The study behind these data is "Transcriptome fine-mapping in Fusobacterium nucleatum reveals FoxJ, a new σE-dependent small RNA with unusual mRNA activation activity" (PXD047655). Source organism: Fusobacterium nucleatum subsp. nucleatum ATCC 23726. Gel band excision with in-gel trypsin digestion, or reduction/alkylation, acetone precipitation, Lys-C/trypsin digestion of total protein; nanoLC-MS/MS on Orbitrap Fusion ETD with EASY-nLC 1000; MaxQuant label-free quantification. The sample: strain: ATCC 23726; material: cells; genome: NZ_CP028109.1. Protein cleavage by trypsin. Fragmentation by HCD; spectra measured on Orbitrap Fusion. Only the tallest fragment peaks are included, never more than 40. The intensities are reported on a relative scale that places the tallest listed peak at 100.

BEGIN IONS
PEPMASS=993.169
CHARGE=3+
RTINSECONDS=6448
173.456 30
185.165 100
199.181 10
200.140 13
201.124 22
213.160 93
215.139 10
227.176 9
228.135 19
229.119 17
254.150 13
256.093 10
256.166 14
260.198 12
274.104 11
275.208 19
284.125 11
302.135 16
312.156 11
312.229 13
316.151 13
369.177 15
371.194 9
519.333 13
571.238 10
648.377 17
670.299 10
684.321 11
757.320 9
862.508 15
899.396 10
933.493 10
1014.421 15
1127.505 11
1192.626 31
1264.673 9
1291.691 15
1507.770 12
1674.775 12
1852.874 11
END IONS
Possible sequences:
1. LVVSDLDGTLLNDDSEVSNETIEMIKK - good
Modifications: none
Explained intensity: 69%
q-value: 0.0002
Residues whose order the peaks leave open: L1-V2, S4-D14, S15-E16, S18-E20, T21-I22, M24-I25
Identified fragments:
a_2: 185.17
int(LL-28): 199.18
int(LN-28): 200.14
int(DL-28): 201.12
b_2: 213.16
int(TL): 215.14
int(LL): 227.18
int(LN): 228.14
int(DL): 229.12
int(DGT-18): 256.09
int(DGT): 274.10
y_2: 275.21
int(VSD-18): 284.13
int(VSD): 302.14
b_3: 312.23
int(SDL): 316.15
y_4: 519.33
y_5: 648.38
y_7: 862.51
y_10: 1192.63
y_11: 1291.69
y_13: 1507.77